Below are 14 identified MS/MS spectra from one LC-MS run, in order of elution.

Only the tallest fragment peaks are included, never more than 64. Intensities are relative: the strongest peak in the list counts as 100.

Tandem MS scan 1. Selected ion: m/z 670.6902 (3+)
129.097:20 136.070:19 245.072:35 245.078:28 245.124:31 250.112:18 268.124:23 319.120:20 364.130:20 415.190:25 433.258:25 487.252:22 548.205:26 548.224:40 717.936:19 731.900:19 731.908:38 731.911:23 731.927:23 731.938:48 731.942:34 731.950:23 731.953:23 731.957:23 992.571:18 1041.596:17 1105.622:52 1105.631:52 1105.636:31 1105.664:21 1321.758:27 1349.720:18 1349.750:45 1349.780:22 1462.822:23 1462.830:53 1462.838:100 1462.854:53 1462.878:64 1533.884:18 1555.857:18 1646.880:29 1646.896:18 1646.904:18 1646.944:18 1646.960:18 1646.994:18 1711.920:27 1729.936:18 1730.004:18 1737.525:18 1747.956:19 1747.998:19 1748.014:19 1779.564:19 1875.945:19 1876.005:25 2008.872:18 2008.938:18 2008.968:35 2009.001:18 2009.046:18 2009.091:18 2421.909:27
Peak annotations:
- 1462.838: b11
- 1105.631: b8
- 1349.750: b10
- 548.224: y5
- 245.078: y2-H2O
- 1321.758: a10
- 731.927: b11^2
- 364.130: y3
- 1747.956: b14
- 1729.936: b14-H2O
- 1646.904: b13
- 992.571: b7
Hits:
1. LFRKFHYLPFLPSTED	fairly confident

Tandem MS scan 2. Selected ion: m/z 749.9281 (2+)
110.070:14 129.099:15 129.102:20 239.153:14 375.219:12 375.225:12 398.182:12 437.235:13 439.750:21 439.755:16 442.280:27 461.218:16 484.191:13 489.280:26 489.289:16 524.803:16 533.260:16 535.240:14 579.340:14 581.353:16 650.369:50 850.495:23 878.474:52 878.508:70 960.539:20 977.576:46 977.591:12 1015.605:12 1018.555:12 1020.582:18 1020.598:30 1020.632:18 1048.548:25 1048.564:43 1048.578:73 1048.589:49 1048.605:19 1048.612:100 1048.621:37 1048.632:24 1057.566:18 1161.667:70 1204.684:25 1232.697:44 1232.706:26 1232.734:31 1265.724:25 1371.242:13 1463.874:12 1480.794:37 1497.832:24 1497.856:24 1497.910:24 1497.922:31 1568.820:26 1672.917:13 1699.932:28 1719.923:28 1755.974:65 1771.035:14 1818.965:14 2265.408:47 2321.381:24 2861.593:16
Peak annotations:
- 1161.667: b11
- 878.474: b8
- 650.369: b6
- 1048.589: b10
- 977.576: b9
- 1020.598: a10
- 442.280: b4
- 489.280: b9^2
- 1232.706: b12
- 850.495: a8
- 439.750: b8^2
- 960.539: b9-NH3
- 1057.566: y10
- 581.353: b11^2
- 524.803: b10^2
- 579.340: b5
- 110.070: immonium H
- 375.225: b7^2
Hits:
1. SRVVHAVEVALATF	confident

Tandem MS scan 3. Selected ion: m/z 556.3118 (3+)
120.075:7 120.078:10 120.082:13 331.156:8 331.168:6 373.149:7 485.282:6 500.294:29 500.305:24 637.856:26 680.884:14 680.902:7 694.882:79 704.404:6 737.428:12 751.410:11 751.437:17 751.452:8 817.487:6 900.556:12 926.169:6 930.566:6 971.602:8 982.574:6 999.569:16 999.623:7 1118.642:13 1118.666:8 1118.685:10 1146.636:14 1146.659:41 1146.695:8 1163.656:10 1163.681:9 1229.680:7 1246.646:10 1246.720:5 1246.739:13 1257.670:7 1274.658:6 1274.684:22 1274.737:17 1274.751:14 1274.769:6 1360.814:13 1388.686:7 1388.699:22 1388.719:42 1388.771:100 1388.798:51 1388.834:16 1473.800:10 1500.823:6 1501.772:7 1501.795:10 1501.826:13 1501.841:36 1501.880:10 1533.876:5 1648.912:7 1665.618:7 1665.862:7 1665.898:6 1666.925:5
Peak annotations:
- 1388.771: b12
- 694.882: b12^2
- 1146.659: b10
- 1501.841: b13
- 500.294: b9^2
- 637.856: b11^2
- 1274.737: b11
- 999.569: b9
- 120.082: immonium F
- 751.410: b13^2
- 971.602: a9
- 1118.666: a10
- 1257.670: b11-NH3
- 982.574: b9-NH3
- 1666.925: p
- 1246.720: a11
Hits:
1. RFLNRAAVAFQNLF	fairly confident

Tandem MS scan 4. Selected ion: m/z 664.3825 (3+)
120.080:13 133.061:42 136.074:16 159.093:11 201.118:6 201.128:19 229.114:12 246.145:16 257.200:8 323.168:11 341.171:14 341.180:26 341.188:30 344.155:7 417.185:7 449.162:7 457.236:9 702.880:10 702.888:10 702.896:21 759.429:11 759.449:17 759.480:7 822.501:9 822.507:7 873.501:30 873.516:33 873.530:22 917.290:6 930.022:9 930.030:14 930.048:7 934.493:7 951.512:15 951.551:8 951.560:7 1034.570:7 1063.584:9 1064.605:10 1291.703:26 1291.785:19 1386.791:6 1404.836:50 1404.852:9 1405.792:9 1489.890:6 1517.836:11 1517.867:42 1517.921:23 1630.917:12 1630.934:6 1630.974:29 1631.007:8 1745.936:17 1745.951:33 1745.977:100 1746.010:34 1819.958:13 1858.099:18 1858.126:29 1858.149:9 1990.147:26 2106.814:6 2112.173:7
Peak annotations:
- 1745.977: b15
- 1404.836: b12
- 1517.867: b13
- 133.061: y1
- 873.501: b15^2
- 1630.974: b14
- 1291.703: b11
- 341.180: b3
- 702.896: b12^2
- 759.449: b13^2
- 246.145: y2
- 229.114: y2-NH3
- 323.168: b3-H2O
- 1064.605: b9+i
- 1063.584: b9
- 457.236: y4-NH3
- 344.155: y3-NH3
- 930.048: b16^2
- 1386.791: b12-H2O
- 1489.890: a13
Hits:
1. KPDPRKNNLVEIILDIN	confident

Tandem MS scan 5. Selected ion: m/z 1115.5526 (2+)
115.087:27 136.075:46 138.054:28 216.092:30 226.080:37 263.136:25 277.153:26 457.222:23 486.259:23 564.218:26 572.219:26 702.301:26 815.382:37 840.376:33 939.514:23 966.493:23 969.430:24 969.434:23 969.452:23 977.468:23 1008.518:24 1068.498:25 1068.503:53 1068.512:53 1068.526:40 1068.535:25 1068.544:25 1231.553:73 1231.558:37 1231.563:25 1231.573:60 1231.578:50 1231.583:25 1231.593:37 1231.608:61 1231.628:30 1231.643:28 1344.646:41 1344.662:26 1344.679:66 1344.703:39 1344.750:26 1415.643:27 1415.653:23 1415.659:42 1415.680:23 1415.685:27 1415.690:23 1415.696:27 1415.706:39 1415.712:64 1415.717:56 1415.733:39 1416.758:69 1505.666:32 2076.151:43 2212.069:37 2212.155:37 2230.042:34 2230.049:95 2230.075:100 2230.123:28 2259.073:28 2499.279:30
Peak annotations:
- 2230.075: p
- 1231.573: y9
- 1068.512: y8
- 136.075: immonium Y
- 815.382: b7
- 840.376: y6
- 216.092: b2
- 1415.696: y11
- 1344.662: y10
- 702.301: b6
- 969.434: y7
Hits:
1. SQKDENLALYVENQFREF	fairly confident

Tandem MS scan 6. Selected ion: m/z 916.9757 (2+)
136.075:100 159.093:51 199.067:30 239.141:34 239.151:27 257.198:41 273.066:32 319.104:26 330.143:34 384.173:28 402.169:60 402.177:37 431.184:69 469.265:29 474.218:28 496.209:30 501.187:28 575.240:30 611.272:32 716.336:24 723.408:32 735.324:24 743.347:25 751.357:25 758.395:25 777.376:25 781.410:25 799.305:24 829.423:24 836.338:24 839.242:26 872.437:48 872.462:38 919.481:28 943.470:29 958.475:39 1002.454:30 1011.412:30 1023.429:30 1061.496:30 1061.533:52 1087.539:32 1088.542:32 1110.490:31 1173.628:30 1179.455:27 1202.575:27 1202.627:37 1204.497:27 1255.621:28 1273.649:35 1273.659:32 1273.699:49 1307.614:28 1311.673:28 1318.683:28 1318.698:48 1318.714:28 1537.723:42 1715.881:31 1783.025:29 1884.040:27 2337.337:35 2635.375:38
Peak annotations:
- 159.093: immonium W
- 958.475: b8
- 402.177: b3
- 1273.649: b11
- 1715.881: b15
- 199.067: b2-NH3
- 1318.683: y12
- 384.173: b3-H2O
- 1255.621: b11-H2O
- 1202.575: b10
Hits:
1. TNWLTDARMLASQNIV	fairly confident

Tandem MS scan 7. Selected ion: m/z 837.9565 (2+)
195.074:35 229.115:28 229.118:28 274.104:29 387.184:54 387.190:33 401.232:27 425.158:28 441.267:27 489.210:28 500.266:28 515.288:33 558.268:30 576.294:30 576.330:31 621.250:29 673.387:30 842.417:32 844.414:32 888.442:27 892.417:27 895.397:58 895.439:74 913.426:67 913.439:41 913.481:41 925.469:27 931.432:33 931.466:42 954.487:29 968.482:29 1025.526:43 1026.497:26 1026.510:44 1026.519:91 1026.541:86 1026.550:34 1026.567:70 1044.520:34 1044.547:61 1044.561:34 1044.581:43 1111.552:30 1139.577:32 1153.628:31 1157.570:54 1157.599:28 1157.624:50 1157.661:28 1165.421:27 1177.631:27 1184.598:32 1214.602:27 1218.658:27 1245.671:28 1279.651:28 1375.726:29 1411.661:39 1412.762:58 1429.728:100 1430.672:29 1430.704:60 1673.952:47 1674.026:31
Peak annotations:
- 1026.519: b9-H2O
- 1044.547: b9
- 1430.704: b13
- 1412.762: b13-H2O
- 387.184: internal LGTD
- 1157.624: b10
- 931.466: b8
- 913.439: b8-H2O
- 1139.577: b10-H2O
- 844.414: b7
- 576.330: b5-H2O
- 274.104: internal GTD
- 500.266: y5-H2O
- 489.210: internal HTYS
- 1214.602: b11
- 401.232: internal SSIL
Hits:
1. ELLHTYSSILGTDIL	fairly confident

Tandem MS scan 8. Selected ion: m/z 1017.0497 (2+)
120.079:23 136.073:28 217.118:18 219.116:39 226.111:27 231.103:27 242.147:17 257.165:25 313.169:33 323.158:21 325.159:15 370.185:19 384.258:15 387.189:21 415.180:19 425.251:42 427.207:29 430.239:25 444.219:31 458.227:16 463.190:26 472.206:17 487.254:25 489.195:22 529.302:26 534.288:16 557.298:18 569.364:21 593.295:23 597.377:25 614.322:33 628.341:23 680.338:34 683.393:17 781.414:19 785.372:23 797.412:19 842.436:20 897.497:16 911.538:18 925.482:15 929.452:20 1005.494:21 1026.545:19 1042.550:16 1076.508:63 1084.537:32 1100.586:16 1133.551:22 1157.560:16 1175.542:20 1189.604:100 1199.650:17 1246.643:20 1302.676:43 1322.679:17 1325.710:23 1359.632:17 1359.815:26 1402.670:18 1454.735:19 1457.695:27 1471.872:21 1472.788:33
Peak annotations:
- 1189.604: b12
- 1076.508: b11
- 1302.676: b13
- 219.116: b2
- 680.338: b14^2
- 1472.788: b15
- 463.190: b4
- 257.165: internal KGA
- 120.079: immonium F
- 1005.494: b10
- 1471.872: y16
- 1454.735: b15-H2O
Hits:
1. FAEDVGSNKGAIIGLMVGGVV	fairly confident

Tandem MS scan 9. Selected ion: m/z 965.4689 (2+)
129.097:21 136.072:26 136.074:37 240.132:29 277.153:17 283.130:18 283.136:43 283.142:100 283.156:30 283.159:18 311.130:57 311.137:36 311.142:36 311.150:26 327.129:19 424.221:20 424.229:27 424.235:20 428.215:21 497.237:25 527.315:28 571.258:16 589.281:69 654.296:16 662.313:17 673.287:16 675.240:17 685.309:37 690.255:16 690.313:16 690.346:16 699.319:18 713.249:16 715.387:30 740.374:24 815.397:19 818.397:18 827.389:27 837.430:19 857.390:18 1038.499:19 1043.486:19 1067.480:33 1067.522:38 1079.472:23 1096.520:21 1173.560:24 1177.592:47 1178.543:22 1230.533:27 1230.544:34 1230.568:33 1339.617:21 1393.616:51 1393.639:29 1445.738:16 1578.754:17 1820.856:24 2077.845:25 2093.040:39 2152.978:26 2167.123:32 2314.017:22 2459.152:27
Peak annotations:
- 283.142: a2
- 589.281: y5
- 1393.616: y11
- 136.074: immonium Y
- 311.137: b2
- 1230.544: y10
- 1067.480: y9
- 424.221: b3
- 673.287: y6-NH3
- 571.258: y5-H2O
Hits:
1. FYLLYYTEFTPTEKD	confident

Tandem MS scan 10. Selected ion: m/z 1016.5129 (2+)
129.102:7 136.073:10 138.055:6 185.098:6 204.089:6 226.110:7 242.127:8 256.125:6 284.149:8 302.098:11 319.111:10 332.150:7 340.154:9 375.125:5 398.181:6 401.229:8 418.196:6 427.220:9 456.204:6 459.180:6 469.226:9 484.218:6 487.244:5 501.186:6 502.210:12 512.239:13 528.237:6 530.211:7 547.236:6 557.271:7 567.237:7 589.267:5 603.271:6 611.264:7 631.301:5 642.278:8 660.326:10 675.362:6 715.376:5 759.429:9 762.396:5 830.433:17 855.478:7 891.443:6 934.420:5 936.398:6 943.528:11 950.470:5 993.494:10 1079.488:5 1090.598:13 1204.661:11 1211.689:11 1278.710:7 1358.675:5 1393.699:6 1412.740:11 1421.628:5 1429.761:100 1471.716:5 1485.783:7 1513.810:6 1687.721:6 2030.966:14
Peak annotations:
- 1429.761: y13
- 830.433: y8
- 1090.598: y10
- 502.210: b5
- 1412.740: y13-NH3
- 943.528: y9
- 1204.661: y11
- 302.098: internal GED
- 660.326: y6
- 759.429: y7
- 1485.783: b14
- 530.211: y5-NH3
- 1513.810: y14-NH3
- 603.271: b6
- 484.218: b5-H2O
- 547.236: y5
- 715.376: y13^2
Hits:
1. TGEDVTPQNFLAVLRGDAE	confident

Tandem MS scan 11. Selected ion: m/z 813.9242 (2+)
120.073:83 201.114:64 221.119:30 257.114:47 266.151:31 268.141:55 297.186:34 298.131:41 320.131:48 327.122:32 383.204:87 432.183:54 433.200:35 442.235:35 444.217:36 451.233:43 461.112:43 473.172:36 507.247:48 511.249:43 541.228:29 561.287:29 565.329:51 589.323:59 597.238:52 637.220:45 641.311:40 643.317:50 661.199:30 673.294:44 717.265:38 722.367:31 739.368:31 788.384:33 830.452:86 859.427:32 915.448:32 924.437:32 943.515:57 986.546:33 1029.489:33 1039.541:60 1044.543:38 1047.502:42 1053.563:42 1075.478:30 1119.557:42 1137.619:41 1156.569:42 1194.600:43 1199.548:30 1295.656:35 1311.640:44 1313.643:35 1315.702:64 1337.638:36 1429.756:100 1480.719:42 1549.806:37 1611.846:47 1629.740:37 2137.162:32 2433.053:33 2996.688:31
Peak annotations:
- 383.204: b4
- 830.452: y7
- 1315.702: y12
- 589.323: b11-NH3^2
- 943.515: y8
- 1194.600: b11
- 1295.656: b12
- 433.200: y4
Hits:
1. DPVAETAIRQLTEPS	fairly confident

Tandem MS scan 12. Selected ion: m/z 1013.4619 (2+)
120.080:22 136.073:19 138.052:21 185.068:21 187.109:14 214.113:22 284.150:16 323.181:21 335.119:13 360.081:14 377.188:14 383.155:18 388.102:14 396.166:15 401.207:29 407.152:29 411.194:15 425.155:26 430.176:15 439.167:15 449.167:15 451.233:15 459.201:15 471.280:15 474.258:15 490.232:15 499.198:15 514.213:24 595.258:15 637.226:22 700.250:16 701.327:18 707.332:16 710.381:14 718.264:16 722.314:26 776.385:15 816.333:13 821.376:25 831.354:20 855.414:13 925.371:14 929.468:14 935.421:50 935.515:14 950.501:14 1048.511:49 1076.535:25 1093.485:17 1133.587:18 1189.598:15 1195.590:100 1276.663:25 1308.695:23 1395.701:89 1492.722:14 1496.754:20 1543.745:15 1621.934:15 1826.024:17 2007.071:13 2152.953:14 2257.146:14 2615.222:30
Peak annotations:
- 1195.590: y10
- 1395.701: y12
- 935.421: y8
- 1048.511: y9
- 722.314: y6
- 821.376: y7
- 1308.695: y11
- 120.080: immonium F
- 831.354: b8
- 1496.754: y13
- 718.264: b7
- 700.250: b7-H2O
Hits:
1. DSDPDTSLFINVCRDIDT	fairly confident

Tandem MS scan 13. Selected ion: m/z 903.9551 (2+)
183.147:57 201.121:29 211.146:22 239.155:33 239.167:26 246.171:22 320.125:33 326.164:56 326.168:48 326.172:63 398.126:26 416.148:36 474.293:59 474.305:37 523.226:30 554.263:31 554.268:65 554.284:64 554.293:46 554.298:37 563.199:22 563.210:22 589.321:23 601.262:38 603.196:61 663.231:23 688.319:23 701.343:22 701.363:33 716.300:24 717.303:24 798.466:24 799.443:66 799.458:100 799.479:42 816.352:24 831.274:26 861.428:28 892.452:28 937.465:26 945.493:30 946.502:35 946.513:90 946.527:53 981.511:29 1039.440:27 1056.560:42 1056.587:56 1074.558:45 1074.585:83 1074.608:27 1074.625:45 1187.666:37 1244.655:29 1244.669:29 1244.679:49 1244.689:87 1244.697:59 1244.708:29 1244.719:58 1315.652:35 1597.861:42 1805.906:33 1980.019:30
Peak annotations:
- 799.458: y7
- 1244.689: y11
- 1074.585: y9
- 554.284: internal PLDLD
- 326.172: internal PLD
- 474.293: y4
- 946.527: y8
- 1187.666: y10
- 589.321: y5
- 563.210: b5
Hits:
1. DADNFGIQFPLDLDVK	confident

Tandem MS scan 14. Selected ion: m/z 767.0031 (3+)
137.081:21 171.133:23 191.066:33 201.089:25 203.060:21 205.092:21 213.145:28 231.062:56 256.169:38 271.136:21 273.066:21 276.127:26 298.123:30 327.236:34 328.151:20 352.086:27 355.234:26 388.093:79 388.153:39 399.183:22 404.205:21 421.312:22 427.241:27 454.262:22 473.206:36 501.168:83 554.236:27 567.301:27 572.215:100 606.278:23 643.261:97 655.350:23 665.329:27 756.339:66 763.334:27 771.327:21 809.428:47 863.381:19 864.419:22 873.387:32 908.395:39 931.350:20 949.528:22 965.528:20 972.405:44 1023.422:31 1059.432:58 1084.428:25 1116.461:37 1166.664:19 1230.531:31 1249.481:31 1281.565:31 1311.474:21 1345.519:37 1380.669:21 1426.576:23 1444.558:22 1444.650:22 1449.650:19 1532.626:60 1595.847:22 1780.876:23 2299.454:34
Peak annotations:
- 572.215: b5
- 643.261: b6
- 501.168: b4
- 388.093: b3
- 756.339: b7
- 1059.432: y11
- 231.062: internal DD
- 972.405: y10
- 908.395: b18-H2O^2
- 256.169: internal IAA
- 1116.461: y12
- 1345.519: y14
- 191.066: y2
- 873.387: b17-NH3^2
- 1230.531: y13
- 665.329: y7
- 763.334: y16-H2O^2
- 355.234: internal AALV
- 1426.576: y15-H2O
- 864.419: y18^2
- 1444.558: y15
- 273.066: b2
Hits:
1. [Acetyl]-DDDIAALVVDNGSGM[Oxidation]CKAGFAGD	confident

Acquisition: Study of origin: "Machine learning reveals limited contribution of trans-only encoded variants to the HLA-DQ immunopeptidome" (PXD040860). Taxon: Homo sapiens. Experimental condition: run type: fraction series; strain: IHW09013; material: HLA-homozygous B lymphoblastoid cells; medium: RPMI with 15% fetal bovine serum and sodium pyruvate; extract: HLA-DQ-bound peptides (SPVL3 antibody affinity eluate); fraction: RP-HPLC fraction 26. The workflow contained no protease digestion step. Acquisition instrument: TripleTOF 5600.